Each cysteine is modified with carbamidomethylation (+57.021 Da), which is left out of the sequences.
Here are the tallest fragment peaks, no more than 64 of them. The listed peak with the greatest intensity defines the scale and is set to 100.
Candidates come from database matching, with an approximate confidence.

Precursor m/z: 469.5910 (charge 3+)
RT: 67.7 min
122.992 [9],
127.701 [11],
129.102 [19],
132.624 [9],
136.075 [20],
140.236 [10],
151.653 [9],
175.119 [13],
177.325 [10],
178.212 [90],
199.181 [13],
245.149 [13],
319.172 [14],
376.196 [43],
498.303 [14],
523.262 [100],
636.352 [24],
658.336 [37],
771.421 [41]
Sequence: K[+114.0429]AIACLLFGGSR 0.99
Modified residues: a diglycine remnant of ubiquitin on K1
Elemental formula: C61H103N19O17S
From protein: DNA replication licensing factor MCM5 (MCM5, P33992)
Residues: 351-362
Organism: Homo sapiens
Order not shown by the fragments: K1-A4, G10-S11
Peaks accounted for: 523.26 -> y5, 376.20 -> y4, 771.42 -> b6, 658.34 -> b5, 636.35 -> y6, 319.17 -> y3, 498.30 -> b4, 175.12 -> y1

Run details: Organism of origin: Homo sapiens. The sample: strain: HEK293T; material: cells; genotype: mysterin wild type overexpression; extract: K-ε-GG ubiquitin remnant peptide enrichment. Peptides were generated by digestion with trypsin. The peptide ions were fragmented by HCD; the mass spectrometer was Orbitrap Fusion Lumos.